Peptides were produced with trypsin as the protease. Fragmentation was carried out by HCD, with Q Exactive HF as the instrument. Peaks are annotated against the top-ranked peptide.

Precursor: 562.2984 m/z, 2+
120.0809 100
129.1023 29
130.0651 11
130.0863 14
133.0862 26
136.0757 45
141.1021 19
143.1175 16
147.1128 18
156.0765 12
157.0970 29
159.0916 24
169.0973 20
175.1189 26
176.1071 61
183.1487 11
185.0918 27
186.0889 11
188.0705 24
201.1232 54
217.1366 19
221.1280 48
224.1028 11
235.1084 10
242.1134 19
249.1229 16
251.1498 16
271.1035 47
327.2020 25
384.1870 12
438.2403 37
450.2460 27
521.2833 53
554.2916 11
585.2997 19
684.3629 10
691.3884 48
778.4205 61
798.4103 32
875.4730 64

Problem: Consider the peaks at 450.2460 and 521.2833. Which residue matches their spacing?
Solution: They sit 71.0373 apart, and that matches alanine (A) (residue mass 71.0371).

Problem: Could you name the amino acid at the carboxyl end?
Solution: R, that is, arginine.

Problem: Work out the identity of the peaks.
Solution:
m/z 120.0809: immonium F
m/z 157.0970: int(PS-CO)
m/z 175.1189: y1
m/z 185.0918: int(PS)
m/z 221.1280: a2
m/z 224.1028: int(PSG-H2O)
m/z 242.1134: int(PSG)
m/z 249.1229: b2
m/z 438.2403: y9++
m/z 450.2460: y4
m/z 521.2833: y5
m/z 585.2997: b6-H2O
m/z 691.3884: y7
m/z 778.4205: y8
m/z 875.4730: y9

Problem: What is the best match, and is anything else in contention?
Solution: FTPSGIAGAFR
Posterior probability: 0.99

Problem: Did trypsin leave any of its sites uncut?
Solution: No missed sites.

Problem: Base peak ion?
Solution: The ion at m/z 120.0809 is immonium F, corresponding to the immonium ion of phenylalanine.

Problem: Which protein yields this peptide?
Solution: ATP synthase F(0) complex subunit f, mitochondrial (Atp5mf, P56135), residues 29 to 39.